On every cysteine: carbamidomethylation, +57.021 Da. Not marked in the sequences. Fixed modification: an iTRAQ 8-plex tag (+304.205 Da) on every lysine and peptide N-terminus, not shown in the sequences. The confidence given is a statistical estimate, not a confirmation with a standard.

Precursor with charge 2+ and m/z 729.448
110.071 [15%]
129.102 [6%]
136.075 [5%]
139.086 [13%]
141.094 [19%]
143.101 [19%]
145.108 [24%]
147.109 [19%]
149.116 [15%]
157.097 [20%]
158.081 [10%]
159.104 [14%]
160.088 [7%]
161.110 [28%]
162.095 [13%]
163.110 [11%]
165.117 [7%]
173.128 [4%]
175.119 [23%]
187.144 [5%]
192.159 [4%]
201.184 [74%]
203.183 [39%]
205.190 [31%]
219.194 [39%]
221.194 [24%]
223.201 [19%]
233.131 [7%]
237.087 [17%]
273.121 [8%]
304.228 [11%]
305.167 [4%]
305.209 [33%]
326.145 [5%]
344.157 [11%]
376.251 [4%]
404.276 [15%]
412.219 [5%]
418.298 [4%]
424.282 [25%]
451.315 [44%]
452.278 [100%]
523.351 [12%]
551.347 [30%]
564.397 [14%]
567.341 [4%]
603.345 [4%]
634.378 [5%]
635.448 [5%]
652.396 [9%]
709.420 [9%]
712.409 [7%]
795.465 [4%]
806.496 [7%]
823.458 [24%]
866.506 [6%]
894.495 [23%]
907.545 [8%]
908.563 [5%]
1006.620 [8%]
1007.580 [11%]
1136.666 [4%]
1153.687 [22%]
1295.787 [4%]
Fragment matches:
y1 +K: 451.315
y2 +L: 564.397
y3 +A: 635.448
y5 +GN: 806.496
y6 +T: 907.545
y7 +V: 1006.620
b1 +F: 452.278
b2 +V: 551.347
b3 +T: 652.396
b4 +G: 709.420
b5 +N: 823.458
b6 +A: 894.495
b7 +L: 1007.580
b3-H2O: 634.378
a1: 424.282
a2: 523.351
a5: 795.465
a6: 866.506
internal-TGNA: 344.157
tag ion: 305.209
Potential peptides:
#1 FVTGNALK (prob. 99%)
Calculated monoisotopic mass: 1456.8863 Da
Bonds covered: 7 of 7
Species: Phaeodactylum tricornutum
Observed mass: 1456.881 Da

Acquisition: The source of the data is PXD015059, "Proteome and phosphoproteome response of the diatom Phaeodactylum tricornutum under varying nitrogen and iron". Organism: Phaeodactylum tricornutum. Sample conditions: material: cells. Digestion of the proteins employed trypsin. The spectra were recorded on LTQ Orbitrap Velos.